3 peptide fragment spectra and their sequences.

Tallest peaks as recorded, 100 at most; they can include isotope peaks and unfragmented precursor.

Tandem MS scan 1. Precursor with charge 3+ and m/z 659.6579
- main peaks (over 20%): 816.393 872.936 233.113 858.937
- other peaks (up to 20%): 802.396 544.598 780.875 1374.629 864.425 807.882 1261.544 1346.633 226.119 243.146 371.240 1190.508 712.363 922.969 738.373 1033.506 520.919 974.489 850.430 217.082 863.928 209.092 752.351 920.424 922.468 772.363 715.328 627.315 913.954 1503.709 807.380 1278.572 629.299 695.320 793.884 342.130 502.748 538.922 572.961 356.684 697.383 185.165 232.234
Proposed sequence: KNKPEDYQGGRTGEAIVD
Confidence in the match: 0.90
Mass error: -4.1 ppm
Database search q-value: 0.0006
Species: Mus musculus
Residues whose order the peaks leave open: K1-N2, P4-D6, Y7-Q8, G9-E14
Annotation: b2-NH3 226.119 | y2 233.113 | b2 243.146 | int PED 342.130 | b6 2+ 356.684 | b3 371.240 | b6 712.363 | b14-NH3 2+ 772.363 | b14 2+ 780.875 | b15-H2O 2+ 807.380 | b15-NH3 2+ 807.882 | b15 2+ 816.393 | b16-H2O 2+ 863.928 | b16-NH3 2+ 864.425 | b16 2+ 872.936 | b17-NH3 2+ 913.954 | b17 2+ 922.468 | y10 974.489

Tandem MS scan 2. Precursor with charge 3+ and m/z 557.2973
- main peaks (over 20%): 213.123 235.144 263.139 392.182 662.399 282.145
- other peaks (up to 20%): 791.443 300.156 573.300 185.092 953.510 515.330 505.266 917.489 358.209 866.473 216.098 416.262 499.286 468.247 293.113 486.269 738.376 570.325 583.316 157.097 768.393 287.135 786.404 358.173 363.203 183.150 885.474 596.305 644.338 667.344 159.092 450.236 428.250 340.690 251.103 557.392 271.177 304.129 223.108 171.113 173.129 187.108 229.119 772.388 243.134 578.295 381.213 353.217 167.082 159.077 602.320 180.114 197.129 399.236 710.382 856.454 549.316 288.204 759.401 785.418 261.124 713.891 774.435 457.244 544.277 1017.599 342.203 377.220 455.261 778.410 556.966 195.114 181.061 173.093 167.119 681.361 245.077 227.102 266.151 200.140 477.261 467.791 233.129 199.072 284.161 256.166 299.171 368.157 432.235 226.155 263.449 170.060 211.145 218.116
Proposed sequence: YVELPPSVSQAAKSPP
Confidence in the match: 0.99
Mass error: -1.3 ppm
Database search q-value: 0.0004
Species: Mus musculus
Residues whose order the peaks leave open: Y1-V2, P6-S7, S9-Q10
Annotation: int PS-CO 157.097 | int PS-H2O 167.082 | int LP-CO 183.150 | int PS 185.092 | int SV 187.108 | y2-H2O 195.114 | int AK 200.140 | int LP 211.145 | y2 213.123 | int SQ 216.098 | int VE 229.119 | a2 235.144 | int EL 243.134 | b2 263.139 | int PSV-H2O 266.151 | int AAK 271.177 | y3-H2O 282.145 | int PSV 284.161 | int SQA 287.135 | y3 300.156 | y7-H2O 2+ 340.690 | int VEL 342.203 | int SQAA 358.173 | int AAKS 358.209 | int PPSV 381.213 | b3 392.182 | int QAAK 399.236 | y4 428.250 | int PPSVS 468.247 | y10-H2O 2+ 477.261 | y5 499.286 | b4 505.266 | y6 570.325 | y12 2+ 583.316 | int PPSVSQ 596.305 | b5 602.320 | b6-H2O 681.361 | b7-H2O 768.393 | y8 785.418 | b7 786.404 | y9-H2O 866.473 | b8 885.474 | y10-H2O 953.510

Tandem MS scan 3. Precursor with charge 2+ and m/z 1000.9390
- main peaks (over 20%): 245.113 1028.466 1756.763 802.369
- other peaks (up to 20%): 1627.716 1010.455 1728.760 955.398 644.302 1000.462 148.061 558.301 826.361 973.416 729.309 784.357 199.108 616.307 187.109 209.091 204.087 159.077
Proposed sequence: EDSRGVGTPEPTNSAEEPE
Confidence in the match: 0.90
Mass error: +1.4 ppm
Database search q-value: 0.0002
Residues whose order the peaks leave open: E1-V6, G7-T8, P9-E10, P11-E16
Annotation: y1 148.061 | int GT 159.077 | int TP 199.108 | y2 245.113 | a6 616.307 | b6 644.302 | b8-H2O 784.357 | b8 802.369 | y9-H2O 955.398 | y9 973.416 | b10-H2O 1010.455 | b10 1028.466 | b16 1627.716 | a17 1728.760 | b17 1756.763

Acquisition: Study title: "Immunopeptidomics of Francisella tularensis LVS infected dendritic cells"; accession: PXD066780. Protease: none. Spectrometer: Q Exactive.